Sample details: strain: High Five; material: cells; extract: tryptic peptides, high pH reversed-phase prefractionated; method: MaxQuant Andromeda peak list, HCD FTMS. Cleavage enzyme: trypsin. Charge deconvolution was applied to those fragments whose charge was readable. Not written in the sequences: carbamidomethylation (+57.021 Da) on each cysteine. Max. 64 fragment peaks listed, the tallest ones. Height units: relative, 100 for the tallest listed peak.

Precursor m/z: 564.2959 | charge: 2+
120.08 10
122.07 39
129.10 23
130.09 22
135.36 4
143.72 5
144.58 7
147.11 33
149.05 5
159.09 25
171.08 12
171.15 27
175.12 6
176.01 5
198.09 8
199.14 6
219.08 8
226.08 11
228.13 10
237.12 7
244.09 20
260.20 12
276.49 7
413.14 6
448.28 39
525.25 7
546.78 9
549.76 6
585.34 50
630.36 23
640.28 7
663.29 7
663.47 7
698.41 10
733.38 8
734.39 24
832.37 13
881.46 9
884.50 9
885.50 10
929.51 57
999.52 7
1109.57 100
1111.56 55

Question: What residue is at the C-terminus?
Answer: Lysine (K)

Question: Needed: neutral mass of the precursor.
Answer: Computed: 1126.577 Da. Method: (m/z − 1.00728) × 2.

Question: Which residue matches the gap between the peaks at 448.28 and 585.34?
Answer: gap=137.06; residue=histidine (H); residue mass=137.06

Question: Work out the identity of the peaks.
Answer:
147.11 → y1
260.20 → y2
448.28 → y4
585.34 → y5
698.41 → y6
884.50 → y7
999.52 → y8
244.09 → b2
129.10 → y1-H2O
130.09 → y1-NH3
226.08 → b2-H2O
413.14 → b3-NH3
525.25 → b4-H2O
663.29 → b5-NH3
159.09 → imm W
885.50 → y7 M+1

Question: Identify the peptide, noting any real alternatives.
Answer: QDWLHSTLK
Match probability: 99%

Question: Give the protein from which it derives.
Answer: ATP-dependent RNA helicase (LOC118276904, A0A9R0ERK2, Spodoptera frugiperda), residues 145 to 153 (shared; other genes: 1).